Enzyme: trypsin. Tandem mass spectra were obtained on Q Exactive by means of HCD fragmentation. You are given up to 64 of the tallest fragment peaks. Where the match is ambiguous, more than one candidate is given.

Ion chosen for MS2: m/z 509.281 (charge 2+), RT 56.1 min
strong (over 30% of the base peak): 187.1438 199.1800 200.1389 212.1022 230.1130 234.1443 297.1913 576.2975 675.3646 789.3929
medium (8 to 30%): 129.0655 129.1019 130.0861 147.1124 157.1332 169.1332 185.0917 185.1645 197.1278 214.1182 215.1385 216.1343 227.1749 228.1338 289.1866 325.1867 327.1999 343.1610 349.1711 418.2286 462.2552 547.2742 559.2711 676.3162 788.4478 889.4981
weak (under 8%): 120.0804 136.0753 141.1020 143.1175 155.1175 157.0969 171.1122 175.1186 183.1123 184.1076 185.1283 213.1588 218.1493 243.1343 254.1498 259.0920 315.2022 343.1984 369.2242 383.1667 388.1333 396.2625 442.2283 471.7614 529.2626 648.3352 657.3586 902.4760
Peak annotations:
147.1124: y1
234.1443: y2
349.1711: y3
462.2552: y4
576.2975: y5
675.3646: y6
788.4478: y7
889.4981: y8
129.0655: b2
230.1130: b3
343.1984: b4
129.1019: y1-H2O
130.0861: y1-NH3
216.1343: y2-H2O
559.2711: y5-NH3
657.3586: y6-H2O
471.7614: y9-H2O 2+
212.1022: b3-H2O
325.1867: b4-H2O
315.2022: a4
185.1645: LV-CO internal
187.1438: TL-CO internal
197.1278: TL-H2O internal
200.1389: NL-CO internal
213.1588: LV internal
214.1182: VN internal
215.1385: TL internal
228.1338: NL internal
327.1999: LVN internal
343.1610: NLD internal
442.2283: VNLD internal
Possible sequences: {"GATLVNLDSK": "99%"}
Modified residues: none; Calculated monoisotopic mass: 1016.5502 Da; Bonds covered: 8 of 9; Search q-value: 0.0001; Neutral mass: 1016.547 Da